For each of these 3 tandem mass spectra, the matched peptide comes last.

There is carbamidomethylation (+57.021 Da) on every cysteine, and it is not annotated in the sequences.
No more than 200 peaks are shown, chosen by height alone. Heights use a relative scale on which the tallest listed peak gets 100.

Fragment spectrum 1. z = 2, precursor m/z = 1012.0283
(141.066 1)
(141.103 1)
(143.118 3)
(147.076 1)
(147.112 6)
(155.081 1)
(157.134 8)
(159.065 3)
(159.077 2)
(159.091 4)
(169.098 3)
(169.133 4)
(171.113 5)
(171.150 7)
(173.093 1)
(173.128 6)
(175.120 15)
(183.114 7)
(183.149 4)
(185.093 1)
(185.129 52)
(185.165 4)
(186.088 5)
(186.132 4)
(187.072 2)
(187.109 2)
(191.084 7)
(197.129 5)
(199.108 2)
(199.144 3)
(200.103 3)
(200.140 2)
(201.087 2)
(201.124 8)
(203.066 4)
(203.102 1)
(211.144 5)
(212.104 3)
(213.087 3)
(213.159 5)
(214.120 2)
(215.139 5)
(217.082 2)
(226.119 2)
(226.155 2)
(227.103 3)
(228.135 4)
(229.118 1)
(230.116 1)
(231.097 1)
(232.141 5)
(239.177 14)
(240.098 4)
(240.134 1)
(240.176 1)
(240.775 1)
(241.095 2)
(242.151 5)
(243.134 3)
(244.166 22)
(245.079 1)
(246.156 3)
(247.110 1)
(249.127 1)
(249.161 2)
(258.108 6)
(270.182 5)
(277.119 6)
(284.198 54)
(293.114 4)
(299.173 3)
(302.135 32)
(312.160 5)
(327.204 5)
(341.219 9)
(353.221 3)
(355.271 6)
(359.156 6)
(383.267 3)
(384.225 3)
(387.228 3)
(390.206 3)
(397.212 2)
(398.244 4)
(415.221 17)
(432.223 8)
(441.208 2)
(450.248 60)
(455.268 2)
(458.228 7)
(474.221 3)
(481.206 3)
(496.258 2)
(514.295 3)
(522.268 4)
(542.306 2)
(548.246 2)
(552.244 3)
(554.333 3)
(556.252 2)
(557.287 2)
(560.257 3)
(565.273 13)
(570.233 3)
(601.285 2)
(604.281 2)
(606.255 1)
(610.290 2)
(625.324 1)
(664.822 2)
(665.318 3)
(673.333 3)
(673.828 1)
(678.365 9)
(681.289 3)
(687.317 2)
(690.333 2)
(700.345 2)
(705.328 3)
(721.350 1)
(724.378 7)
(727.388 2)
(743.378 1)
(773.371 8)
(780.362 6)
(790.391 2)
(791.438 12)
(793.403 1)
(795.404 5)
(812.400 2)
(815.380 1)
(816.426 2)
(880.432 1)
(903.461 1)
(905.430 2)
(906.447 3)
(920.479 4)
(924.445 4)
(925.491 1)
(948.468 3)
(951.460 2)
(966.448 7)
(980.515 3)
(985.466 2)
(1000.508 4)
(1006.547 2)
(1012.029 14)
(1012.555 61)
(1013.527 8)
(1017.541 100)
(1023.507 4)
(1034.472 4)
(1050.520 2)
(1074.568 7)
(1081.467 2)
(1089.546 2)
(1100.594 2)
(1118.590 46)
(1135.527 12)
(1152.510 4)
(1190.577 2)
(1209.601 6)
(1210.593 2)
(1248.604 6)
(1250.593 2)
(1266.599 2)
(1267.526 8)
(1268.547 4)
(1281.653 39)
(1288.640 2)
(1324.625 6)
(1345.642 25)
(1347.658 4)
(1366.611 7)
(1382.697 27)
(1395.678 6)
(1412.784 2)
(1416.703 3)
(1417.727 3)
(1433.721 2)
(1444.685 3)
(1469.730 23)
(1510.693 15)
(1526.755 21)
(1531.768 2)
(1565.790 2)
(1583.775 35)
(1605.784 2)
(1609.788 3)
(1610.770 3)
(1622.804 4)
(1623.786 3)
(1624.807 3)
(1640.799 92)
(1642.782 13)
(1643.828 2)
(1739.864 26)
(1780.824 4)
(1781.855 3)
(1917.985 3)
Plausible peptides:
1. IAVVGGGSTYTPELIDGFAR, confident, 99%
Precursor mass error: -0.1 ppm
Bond coverage: 17 of 19
Source protein: 6-phospho-beta-glucosidase (licH1, A0ABY3Z6L1)
Order not fixed by the main ion series: I1-A2, G17-F18
Peak assignments:
143.118  internal-AV-CO
157.134  a2
171.113  internal-AV
171.150  internal-VV-CO
175.120  y1
185.129  b2
186.132  b2 iso1
199.108  internal-TP
199.144  internal-VV
201.124  internal-ID-CO
214.120  internal-VGG
215.139  internal-EL-CO
227.103  internal-PE
229.118  internal-ID
243.134  internal-EL
246.156  y2
270.182  internal-AVV
284.198  b3
327.204  internal-AVVG
355.271  a4
383.267  b4
450.248  y4
548.246  y5-NH3
554.333  b7
565.273  y5
625.324  internal-PELIDG
678.365  y6
791.438  y7
903.461  y8-NH3
920.479  y8
1000.508  y9-NH3
1012.029  parent 2+
1017.541  y9
1118.590  y10
1281.653  y11
1382.697  y12
1469.730  y13
1526.755  y14
1583.775  y15
1640.799  y16
1739.864  y17

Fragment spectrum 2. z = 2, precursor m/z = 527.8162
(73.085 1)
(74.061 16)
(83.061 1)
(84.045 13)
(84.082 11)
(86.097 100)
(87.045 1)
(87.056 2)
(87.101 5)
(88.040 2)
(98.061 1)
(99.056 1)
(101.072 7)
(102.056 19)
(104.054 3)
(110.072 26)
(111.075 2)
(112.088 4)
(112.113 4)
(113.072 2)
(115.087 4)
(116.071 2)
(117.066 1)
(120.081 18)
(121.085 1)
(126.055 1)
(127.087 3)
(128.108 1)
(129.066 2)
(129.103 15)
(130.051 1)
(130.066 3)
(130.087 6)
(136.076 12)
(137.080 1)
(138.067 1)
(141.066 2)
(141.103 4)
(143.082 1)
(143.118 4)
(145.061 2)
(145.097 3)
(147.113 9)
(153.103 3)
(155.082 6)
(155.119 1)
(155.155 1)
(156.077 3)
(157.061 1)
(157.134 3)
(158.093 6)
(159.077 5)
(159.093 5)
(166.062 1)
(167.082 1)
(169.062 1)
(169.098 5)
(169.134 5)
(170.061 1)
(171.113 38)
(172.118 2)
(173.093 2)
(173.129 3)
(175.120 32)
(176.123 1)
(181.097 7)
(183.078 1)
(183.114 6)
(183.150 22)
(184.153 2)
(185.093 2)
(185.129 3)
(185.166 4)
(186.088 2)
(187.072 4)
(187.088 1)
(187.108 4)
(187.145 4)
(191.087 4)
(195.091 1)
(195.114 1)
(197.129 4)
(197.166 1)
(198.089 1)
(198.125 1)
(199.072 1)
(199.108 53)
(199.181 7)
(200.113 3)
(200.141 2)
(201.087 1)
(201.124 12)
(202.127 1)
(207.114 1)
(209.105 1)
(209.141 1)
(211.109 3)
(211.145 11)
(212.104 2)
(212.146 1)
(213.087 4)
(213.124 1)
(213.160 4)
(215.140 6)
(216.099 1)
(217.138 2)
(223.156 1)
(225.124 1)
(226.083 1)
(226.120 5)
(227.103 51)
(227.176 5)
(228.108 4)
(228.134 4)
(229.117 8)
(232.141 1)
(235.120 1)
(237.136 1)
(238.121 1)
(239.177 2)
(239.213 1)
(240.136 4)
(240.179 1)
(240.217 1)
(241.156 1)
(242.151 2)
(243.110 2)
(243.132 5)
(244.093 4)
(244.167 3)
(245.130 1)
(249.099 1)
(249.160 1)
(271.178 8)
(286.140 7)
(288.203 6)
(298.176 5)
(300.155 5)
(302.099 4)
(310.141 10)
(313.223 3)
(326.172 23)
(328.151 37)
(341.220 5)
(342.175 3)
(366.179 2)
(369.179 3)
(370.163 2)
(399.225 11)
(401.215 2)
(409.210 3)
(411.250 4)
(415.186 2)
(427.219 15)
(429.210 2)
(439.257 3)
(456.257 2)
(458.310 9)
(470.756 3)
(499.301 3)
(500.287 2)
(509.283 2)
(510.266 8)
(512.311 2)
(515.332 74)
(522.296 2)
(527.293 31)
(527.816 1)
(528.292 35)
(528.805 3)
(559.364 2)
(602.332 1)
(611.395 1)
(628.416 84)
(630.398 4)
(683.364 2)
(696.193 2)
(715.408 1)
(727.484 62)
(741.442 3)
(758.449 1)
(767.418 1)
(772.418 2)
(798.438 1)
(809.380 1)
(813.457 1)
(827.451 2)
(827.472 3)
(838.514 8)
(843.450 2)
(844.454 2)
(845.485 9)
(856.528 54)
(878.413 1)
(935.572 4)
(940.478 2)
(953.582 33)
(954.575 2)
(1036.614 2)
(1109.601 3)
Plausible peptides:
1. TPEVLGGIIR, confident, 99%
Precursor mass error: -0.4 ppm
Bond coverage: 8 of 9
Source protein: HTH-type transcriptional regulator (SRIMR7_20605, A0ABY3Z2L0)
Order not fixed by the main ion series: G7-I8
Peak assignments:
74.061  a1
84.045  imm. E-H2O
86.097  imm. L/I
87.101  imm. L/I iso1
102.056  imm. E
112.088  imm. R-NH3
158.093  y1-NH3
171.113  a2
172.118  a2 iso1
175.120  y1
176.123  y1 iso1
181.097  b2-H2O
185.166  internal-VL-CO
199.108  b2
199.181  internal-II-CO
200.113  b2 iso1
201.124  internal-EV-CO
202.127  internal-EV-CO iso1
211.109  internal-EV-H2O
213.160  internal-VL
227.103  internal-PE
227.176  internal-II
228.108  internal-PE iso1
228.134  internal-LGG
229.117  internal-EV
271.178  y2-NH3
288.203  y2
300.155  a3
310.141  b3-H2O
326.172  internal-PEV
328.151  b3
341.220  internal-LGGI
399.225  a4
409.210  b4-H2O
427.219  b4
439.257  internal-PEVL
458.310  y4
515.332  y5
522.296  b5-H2O
527.816  parent 2+
611.395  y6-NH3
628.416  y6
727.484  y7
838.514  y8-H2O
856.528  y8
935.572  y9-H2O
953.582  y9

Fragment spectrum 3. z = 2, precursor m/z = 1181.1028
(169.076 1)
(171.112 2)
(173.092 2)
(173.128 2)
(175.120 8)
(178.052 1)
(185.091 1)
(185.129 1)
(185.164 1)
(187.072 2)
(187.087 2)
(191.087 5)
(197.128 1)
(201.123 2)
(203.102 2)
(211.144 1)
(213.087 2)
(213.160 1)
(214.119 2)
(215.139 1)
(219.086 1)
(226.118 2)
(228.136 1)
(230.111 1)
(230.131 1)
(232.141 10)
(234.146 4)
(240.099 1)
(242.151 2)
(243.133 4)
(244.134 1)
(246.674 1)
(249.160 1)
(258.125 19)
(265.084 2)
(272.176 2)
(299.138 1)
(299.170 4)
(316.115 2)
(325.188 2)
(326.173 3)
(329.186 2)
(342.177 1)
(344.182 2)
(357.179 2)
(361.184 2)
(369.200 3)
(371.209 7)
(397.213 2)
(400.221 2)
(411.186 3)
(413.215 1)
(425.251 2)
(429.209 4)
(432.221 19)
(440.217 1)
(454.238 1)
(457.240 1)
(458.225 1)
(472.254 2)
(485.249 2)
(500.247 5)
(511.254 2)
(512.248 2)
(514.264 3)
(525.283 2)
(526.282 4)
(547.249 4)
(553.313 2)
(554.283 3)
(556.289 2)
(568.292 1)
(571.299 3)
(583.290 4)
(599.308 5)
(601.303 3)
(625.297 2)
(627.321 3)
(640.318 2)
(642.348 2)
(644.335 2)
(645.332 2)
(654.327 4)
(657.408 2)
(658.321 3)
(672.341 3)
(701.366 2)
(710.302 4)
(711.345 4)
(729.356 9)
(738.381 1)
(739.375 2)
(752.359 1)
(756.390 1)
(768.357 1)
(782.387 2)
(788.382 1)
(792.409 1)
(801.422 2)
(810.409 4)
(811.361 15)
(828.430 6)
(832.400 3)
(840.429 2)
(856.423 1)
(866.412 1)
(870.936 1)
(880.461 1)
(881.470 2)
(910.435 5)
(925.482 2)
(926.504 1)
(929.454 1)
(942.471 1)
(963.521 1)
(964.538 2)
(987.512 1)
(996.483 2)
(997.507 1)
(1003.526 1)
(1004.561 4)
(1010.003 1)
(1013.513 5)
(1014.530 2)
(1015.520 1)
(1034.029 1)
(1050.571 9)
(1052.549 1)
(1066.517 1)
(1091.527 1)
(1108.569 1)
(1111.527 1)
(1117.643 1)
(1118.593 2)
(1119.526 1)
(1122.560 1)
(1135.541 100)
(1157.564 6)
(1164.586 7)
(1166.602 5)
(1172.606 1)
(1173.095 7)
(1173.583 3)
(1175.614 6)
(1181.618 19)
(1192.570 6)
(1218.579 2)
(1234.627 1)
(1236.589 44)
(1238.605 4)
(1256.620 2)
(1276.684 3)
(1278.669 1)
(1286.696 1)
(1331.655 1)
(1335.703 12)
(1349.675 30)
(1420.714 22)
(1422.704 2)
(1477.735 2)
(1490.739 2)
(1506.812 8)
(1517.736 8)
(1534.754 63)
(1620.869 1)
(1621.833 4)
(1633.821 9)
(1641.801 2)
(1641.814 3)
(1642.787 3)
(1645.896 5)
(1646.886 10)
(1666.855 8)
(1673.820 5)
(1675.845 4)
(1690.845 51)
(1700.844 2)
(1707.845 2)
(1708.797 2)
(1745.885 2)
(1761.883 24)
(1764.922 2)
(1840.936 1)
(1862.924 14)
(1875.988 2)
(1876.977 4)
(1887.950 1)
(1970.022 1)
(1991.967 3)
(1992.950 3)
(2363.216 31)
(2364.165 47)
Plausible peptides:
1. AVADELAADGLGLDSPELAAIGHR, fairly confident, 90%
Precursor mass error: -2.6 ppm
Bond coverage: 11 of 23
Source protein: Acetate kinase (ackA, A0ABY3Z043)
Order not fixed by the main ion series: A1-V2, A7-L11, L13-D14, S15-A19, A20-I21, G22-H23
Peak assignments:
171.112  b2
175.120  y1
242.151  b3
357.179  b4
369.200  y3
553.313  y5
599.308  b6
1050.571  y10
1172.606  parent-NH3 2+
1278.669  y12
1335.703  y13
1477.735  b16-H2O
1745.885  y18-NH3
1875.988  y19
1876.977  y19 iso1

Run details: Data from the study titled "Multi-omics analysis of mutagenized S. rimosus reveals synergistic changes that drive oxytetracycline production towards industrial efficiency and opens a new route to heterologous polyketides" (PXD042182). Species sampled: Streptomyces rimosus subsp. rimosus. The sample was digested using trypsin. Instrument for these spectra: Q Exactive HF. Where isotope peaks gave a fragment's charge, it was converted to its singly charged m/z.